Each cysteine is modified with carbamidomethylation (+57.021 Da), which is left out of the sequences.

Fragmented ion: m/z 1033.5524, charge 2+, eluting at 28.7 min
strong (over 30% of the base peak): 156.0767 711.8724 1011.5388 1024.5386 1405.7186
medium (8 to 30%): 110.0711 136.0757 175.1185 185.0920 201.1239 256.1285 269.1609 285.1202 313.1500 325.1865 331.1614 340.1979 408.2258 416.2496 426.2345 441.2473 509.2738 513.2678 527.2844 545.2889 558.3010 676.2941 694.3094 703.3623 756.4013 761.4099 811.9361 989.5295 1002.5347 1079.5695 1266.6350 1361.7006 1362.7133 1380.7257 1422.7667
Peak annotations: 175.12 -> y1, 558.30 -> y6, 756.40 -> y8, 711.87 -> y15++, 761.41 -> y16++, 811.94 -> y17++, 331.16 -> b4, 545.29 -> b6, 1079.57 -> y11-NH3, 1405.72 -> y15-NH3, 703.36 -> y15-NH3++, 185.09 -> b2-H2O, 256.13 -> b3-H2O, 313.15 -> b4-H2O, 426.23 -> b5-H2O, 527.28 -> b6-H2O, 1024.54 -> parent-H2O++, 201.12 -> internal-TV, 325.19 -> internal-VPGA
Interpretation: TTAGLTVPGATPSRPTPGAASR
Probability correct: 90%
PTMs: none | Calculated mass: 2065.0916 Da | Precursor mass error: -0.7 ppm | Bonds covered: 7 of 21 | Neutral mass: 2065.090 Da

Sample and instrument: Sample conditions: run type: standard. Precursor fragmentation: HCD. These are synthetic peptides, not a digest.